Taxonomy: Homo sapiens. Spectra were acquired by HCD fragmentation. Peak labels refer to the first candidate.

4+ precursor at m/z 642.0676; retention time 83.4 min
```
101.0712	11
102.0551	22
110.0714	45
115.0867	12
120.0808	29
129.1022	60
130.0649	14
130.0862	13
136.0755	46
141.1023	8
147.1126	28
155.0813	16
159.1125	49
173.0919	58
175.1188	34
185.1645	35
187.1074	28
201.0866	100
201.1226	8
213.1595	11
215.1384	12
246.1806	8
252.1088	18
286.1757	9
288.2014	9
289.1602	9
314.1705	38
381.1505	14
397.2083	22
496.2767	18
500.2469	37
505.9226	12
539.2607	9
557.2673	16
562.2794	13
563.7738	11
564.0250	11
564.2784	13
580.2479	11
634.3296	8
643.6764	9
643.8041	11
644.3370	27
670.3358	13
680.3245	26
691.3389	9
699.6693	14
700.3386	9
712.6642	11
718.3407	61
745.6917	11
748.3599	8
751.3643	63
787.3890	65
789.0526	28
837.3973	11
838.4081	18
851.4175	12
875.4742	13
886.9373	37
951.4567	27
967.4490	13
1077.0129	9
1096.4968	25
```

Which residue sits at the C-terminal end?
That is arginine (R).

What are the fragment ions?
175.1188 y1 +R
634.3296 y5
670.3358 y11^2+
787.3890 y13^2+ +PH
851.4175 y14^2+ +Q
886.9373 y15^2+ +A
951.4567 y16^2+ +E
680.3245 y17^3+ +H
1077.0129 y19^2+ +GG
718.3407 y19^3+
751.3643 y20^3+ +V
563.7738 y20^4+
789.0526 y21^3+ +I
201.0866 b2 +AE
314.1705 b3 +I
173.0919 a2
286.1757 a3
185.1645 int. IV-CO
201.1226 int. SL
213.1595 int. IV
252.1088 int. GGH
381.1505 int. GGHE
101.0712 imm Q
102.0551 imm E
110.0714 imm H
136.0755 imm Y
564.0250 y20^4+ 13C
564.2784 y20^4+ 13C2

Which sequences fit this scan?
AEIVGGHEAQPHSRPYMASLQMR
Certainty: 99%